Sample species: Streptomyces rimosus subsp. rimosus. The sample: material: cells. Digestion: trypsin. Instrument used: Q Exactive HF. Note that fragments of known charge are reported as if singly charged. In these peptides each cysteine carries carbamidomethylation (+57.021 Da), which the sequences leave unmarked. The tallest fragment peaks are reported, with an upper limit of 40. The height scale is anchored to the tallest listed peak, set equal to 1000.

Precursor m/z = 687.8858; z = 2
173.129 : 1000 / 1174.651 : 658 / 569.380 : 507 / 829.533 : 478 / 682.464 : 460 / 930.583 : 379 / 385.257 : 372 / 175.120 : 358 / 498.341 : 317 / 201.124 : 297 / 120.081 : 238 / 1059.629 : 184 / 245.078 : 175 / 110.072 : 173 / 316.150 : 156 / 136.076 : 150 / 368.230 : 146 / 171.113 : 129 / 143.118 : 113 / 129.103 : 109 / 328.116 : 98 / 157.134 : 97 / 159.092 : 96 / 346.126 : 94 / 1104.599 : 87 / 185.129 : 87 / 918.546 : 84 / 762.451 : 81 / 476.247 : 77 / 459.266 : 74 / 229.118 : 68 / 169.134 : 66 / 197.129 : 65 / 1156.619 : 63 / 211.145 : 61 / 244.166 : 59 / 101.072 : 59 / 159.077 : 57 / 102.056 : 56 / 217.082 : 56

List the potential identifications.
SIDETFLALPLR, 99%

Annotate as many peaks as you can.
  173.13 a2
  1174.65 y10
  569.38 y5
  829.53 y7
  682.46 y6
  930.58 y8
  385.26 y3
  175.12 y1
  498.34 y4
  201.12 b2
  120.08 immonium F
  1059.63 y9
  245.08 int DE
  316.15 b3
  368.23 y3-NH3
  328.12 int DET-H2O
  157.13 int LA-CO
  346.13 int DET
  185.13 int LA
  229.12 int ID
  211.15 int LP
  102.06 immonium E
  217.08 int DE-CO

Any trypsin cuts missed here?
Missed cleavages: none.

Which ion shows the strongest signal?
m/z 173.129 is a2: the first 2 residues (SI), charge 1+, minus CO.

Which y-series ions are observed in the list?
y1, y3, y4, y5, y6, y7, y8, y9 and y10.

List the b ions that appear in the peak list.
b2 and b3.